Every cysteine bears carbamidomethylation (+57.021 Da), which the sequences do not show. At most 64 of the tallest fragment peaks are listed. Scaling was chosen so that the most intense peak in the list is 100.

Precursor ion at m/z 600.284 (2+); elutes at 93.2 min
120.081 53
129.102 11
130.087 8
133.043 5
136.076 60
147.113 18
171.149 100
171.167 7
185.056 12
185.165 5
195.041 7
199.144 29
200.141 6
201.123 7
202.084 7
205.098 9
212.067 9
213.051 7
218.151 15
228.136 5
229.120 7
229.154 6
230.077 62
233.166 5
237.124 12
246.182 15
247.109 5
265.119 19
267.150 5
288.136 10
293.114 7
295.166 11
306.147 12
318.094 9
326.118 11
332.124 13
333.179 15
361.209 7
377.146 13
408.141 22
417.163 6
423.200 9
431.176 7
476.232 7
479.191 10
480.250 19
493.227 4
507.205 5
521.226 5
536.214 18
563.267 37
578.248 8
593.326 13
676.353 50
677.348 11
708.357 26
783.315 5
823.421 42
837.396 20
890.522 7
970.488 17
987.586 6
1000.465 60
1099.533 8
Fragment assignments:
* 120.08 = immonium F
* 129.10 = y1-H2O
* 130.09 = y1-NH3
* 147.11 = y1
* 202.08 = a2
* 212.07 = b2-H2O
* 213.05 = b2-NH3
* 229.15 = y2-NH3
* 230.08 = b2
* 246.18 = y2
* 318.09 = internal SDD
* 361.21 = y3
* 377.15 = b3
* 417.16 = internal SDDV
* 431.18 = internal ISDD
* 476.23 = y4
* 563.27 = y5
* 676.35 = y6
* 823.42 = y7
* 970.49 = y8
What it could be:
  DNFFISDDVK	high
Elemental formula: C54H78N12O19
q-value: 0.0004
Protein: Calreticulin (calr3b, A0A0R4IL29)
Organism: Danio rerio
Cleavage: one end was not made by the enzyme

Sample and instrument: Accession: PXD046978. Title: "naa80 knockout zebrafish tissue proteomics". The sample is from Danio rerio. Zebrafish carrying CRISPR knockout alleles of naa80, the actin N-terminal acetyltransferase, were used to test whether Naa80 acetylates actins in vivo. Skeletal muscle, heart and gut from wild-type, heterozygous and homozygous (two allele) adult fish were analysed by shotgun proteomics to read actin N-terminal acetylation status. Conditions of this sample: material: gut; genotype: wild type. The proteins were cleaved with trypsin. Which instrument and fragmentation? Orbitrap Exploris 480 and HCD.